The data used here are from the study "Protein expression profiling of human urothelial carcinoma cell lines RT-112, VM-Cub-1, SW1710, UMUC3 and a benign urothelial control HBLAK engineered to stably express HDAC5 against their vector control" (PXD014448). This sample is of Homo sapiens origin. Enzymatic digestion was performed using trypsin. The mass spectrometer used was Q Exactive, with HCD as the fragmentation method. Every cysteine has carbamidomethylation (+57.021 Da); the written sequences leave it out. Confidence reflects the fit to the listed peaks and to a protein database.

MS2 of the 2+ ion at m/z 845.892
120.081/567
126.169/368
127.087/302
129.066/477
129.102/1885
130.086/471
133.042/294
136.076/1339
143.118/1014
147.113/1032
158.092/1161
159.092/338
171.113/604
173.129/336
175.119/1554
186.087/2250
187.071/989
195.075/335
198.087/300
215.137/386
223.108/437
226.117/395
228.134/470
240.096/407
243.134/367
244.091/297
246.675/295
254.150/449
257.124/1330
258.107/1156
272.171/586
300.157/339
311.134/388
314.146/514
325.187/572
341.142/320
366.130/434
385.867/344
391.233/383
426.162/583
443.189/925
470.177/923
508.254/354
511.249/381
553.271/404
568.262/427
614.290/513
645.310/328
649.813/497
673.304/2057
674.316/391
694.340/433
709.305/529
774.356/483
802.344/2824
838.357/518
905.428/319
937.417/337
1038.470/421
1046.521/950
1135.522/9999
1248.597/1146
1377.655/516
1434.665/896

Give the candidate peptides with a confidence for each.
NAAGELPTVECYNPR
Probability correct: 90%

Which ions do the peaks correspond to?
1135.522 y9, 186.087 b2, 175.119 y1, 136.076 immonium Y, 257.124 b3, 158.092 a2, 258.107 internal-AGE, 1248.597 y10, 187.071 internal-GE, 443.189 b5, 1434.665 y12, 272.171 y2, 426.162 b5-NH3, 709.305 y5, 838.357 y6, 1377.655 y11, 314.146 b4, 129.066 internal-AG, 568.262 y9++, 1038.470 y8, 240.096 b3-NH3, 215.137 internal-EL-CO, 243.134 internal-EL, 300.157 internal-GEL, 937.417 y7, 133.042 immonium C(cam)